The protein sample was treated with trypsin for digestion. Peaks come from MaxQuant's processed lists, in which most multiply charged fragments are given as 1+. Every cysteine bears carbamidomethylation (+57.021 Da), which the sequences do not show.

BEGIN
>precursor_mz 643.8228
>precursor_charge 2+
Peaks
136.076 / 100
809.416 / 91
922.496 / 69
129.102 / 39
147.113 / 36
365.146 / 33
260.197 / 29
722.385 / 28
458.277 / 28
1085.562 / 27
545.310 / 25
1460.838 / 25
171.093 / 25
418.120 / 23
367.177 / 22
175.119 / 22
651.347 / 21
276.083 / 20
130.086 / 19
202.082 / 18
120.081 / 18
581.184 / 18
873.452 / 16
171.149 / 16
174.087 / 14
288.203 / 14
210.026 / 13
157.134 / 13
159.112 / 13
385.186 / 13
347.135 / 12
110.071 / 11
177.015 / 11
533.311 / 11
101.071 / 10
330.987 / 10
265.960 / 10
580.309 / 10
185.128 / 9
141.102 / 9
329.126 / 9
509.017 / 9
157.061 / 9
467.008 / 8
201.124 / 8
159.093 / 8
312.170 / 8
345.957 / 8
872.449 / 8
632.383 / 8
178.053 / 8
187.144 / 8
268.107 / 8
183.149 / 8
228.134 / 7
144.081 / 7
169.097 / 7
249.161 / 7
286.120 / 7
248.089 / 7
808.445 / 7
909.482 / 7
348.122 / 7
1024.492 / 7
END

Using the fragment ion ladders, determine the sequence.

Precursor m/z 643.8228 at 2+ works out to 1285.631 Da neutral mass.

y ladder, read from the C-terminal end, beginning with water plus a proton (19.018):
y1 175.119: +156.101 = R
y2 288.203: +113.084 = L/I
y4 580.309: +292.106 = a gap, perhaps E + Y
y5 651.347: +71.038 = A
y6 722.385: +71.038 = A
y7 809.416: +87.031 = S
y8 922.496: +113.080 = L/I
y9 1085.562: +163.066 = Y
End of the y ladder to MH+: 201.08 = a gap, perhaps N + S

b ladder from the N-terminus, baseline proton = 1.007:
b2 202.082: +201.075 = a gap, perhaps N + S
b3 365.146: +163.064 = Y

So far the sequence reads {201.075}YLSAA{292.106}LR, with masses in place of the unread parts. I and L are not distinguished.

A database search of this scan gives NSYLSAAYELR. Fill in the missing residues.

The gap of 201.075 is NS, calculated 201.075.
The gap of 292.106 is YE, calculated 292.106.
Calculated mass 1285.630 Da; observed 1285.631 Da.

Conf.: 0.99
Marked peaks: 136.076 is Y immonium | 174.087 is a2 | 175.119 is y1 | 201.124 is int LS | 202.082 is b2 | 288.203 is y2 | 347.135 is b3-H2O | 348.122 is b3-NH3 | 365.146 is b3 | 580.309 is y4 | 651.347 is y5 | 722.385 is y6 | 809.416 is y7 | 922.496 is y8 | 1085.562 is y9